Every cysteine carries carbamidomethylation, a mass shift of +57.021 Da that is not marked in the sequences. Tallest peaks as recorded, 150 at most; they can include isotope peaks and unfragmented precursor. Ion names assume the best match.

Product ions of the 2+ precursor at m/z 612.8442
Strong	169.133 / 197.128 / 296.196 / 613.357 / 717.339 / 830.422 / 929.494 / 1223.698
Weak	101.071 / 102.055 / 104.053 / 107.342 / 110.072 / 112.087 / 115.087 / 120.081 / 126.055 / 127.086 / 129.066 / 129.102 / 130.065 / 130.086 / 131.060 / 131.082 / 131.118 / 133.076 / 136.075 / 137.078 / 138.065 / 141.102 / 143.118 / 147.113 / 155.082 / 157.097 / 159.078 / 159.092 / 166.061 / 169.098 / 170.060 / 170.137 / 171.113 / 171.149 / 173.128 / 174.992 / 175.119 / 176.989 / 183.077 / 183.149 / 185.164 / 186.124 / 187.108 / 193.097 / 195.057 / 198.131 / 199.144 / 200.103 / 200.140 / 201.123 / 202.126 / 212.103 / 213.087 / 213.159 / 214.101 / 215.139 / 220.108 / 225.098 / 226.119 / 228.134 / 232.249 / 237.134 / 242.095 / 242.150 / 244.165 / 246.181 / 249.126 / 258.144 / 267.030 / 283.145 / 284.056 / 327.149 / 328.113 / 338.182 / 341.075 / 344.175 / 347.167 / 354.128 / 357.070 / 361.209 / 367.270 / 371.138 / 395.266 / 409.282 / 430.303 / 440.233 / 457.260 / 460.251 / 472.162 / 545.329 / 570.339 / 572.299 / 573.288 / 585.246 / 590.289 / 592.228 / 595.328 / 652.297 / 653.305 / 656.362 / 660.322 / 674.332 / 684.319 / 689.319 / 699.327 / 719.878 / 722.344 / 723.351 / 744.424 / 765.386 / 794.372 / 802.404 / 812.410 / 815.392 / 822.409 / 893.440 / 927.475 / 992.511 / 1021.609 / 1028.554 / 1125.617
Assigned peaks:
- 129.102: y1-H2O
- 130.086: y1-NH3
- 147.113: y1
- 169.133: a2
- 170.137: a2 isotope
- 197.128: b2
- 198.131: b2 isotope
- 246.181: y2
- 258.144: internal LGS
- 296.196: b3
- 328.113: internal PDD
- 361.209: y3
- 367.270: a4
- 395.266: b4
- 409.282: internal PVVL
- 573.288: y5
- 660.322: y6
- 699.327: y7-H2O
- 717.339: y7
- 812.410: y8-H2O
- 830.422: y8
- 929.494: y9
- 1028.554: y10
- 1125.617: y11
Top hit: VPVVLGSPDDVK 99%
Molecular formula: C55H93N13O18 | Precursor mass error: -1.9 ppm | Explained intensity: 37% | Bond coverage: 10 of 11 | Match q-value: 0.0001 | From protein: Fructose-1,6-bisphosphatase 1 (fbp1b, Q7T337) | Measured neutral mass: 1223.674 Da

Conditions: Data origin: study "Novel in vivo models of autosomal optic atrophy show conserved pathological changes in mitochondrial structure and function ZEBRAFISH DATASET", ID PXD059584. This sample is of Danio rerio origin. Sample conditions: material: larval heads. Digestion protease: trypsin. Spectra from Q Exactive. The software merged each recognised isotope cluster into one peak at charge 1.